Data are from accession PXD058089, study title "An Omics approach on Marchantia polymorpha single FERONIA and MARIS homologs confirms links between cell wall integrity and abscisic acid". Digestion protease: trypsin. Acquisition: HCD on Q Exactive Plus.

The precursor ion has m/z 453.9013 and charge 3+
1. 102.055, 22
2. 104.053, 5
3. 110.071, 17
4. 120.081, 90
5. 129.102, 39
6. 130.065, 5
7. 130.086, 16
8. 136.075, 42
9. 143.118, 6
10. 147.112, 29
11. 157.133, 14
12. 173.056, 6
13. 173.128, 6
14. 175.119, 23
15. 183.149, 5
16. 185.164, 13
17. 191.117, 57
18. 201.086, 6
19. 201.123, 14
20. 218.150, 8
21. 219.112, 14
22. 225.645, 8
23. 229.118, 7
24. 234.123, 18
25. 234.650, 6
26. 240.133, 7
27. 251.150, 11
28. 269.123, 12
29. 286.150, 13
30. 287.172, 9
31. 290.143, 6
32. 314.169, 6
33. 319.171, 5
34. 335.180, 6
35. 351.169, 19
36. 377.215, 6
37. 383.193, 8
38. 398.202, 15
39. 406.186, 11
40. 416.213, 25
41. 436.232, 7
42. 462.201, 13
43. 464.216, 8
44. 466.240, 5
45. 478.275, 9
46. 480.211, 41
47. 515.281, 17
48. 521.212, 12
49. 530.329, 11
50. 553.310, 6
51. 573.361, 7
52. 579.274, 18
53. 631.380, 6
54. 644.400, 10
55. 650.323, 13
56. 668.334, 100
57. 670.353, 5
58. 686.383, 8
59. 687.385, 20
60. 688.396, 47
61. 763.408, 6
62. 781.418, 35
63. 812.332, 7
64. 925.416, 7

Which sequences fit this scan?
ERPIGDLVEGM[Oxidation]K
Reliability: 99%

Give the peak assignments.
102.055 → a1
104.053 → M immonium
129.102 → y1-H2O
130.086 → y1-NH3
147.112 → y1
240.133 → b4-NH3++
269.123 → b2-NH3
286.150 → b2
287.172 → y3-CH4SO
290.143 → y5++
351.169 → y3
383.193 → int PIGD
416.213 → y4-CH4SO
462.201 → y4-H2O
478.275 → b4-H2O
480.211 → y4
515.281 → y5-CH4SO
553.310 → b5
579.274 → y5
650.323 → b6-H2O
668.334 → b6
763.408 → b7-H2O
781.418 → b7

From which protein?
3-phosphoshikimate 1-carboxyvinyltransferase (AXG93_93s1370, A0A176WSA0), residues 214 to 225.

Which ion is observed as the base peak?
The m/z 668.334 peak is b6, meaning the first 6 residues (ERPIGD), charge 1+.

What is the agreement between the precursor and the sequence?
Since the calculated m/z is 453.9027, the error works out to -3.2 ppm.

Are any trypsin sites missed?
Missed cleavages: none.